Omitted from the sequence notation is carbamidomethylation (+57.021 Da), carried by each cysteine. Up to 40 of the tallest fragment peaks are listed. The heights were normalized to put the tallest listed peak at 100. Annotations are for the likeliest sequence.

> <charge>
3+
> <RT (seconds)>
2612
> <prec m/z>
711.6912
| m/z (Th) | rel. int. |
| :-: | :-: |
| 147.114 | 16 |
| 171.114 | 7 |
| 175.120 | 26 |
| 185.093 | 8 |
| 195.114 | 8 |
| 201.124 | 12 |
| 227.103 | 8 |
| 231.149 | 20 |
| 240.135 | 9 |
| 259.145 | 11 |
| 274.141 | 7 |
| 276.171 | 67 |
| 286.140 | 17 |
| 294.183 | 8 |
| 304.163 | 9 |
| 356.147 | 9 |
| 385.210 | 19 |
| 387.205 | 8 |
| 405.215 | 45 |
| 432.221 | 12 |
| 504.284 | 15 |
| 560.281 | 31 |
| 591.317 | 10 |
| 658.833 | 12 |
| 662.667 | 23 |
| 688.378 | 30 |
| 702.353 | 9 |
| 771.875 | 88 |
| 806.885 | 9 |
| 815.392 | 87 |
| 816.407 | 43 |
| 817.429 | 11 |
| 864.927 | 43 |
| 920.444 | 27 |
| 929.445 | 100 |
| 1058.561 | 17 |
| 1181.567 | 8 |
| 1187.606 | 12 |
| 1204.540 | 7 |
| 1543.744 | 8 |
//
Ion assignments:
y1	175.120
int SP	185.093
int PE	227.103
b2-NH3	259.145
b2	276.171
y2	304.163
int PEE	356.147
b3-H2O	387.205
b3	405.215
y3	432.221
b4	504.284
y4	560.281
b5	591.317
y10++	658.833
y16+++	662.667
y12++	771.875
y13-NH3++	806.885
y13++	815.392
y14++	864.927
y15-H2O++	920.444
y15++	929.445
y8	1058.561
y9	1187.606
b10	1204.540
Suggested sequence: FKEVSPEEEELQKQQER (99%)
Modifications: none; Calculated mass: 2132.0386 Da; Error: +6.2 ppm; Intensity explained: 75%; Bonds covered: 13 of 16; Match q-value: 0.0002; Protein match: CAP-Gly domain-containing protein (NEMVEDRAFT_v1g186704, A7S7S7); Stretches of unproven order: P6-E7, L11-K13

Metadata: Derived from Nematostella vectensis. Experimental condition: material: whole polyps (3 females pooled); strain: North Carolina population; treatment: control (20 °C, normal conditions). The digestion used trypsin. The peptide ions were fragmented by HCD; the mass spectrometer was Q Exactive.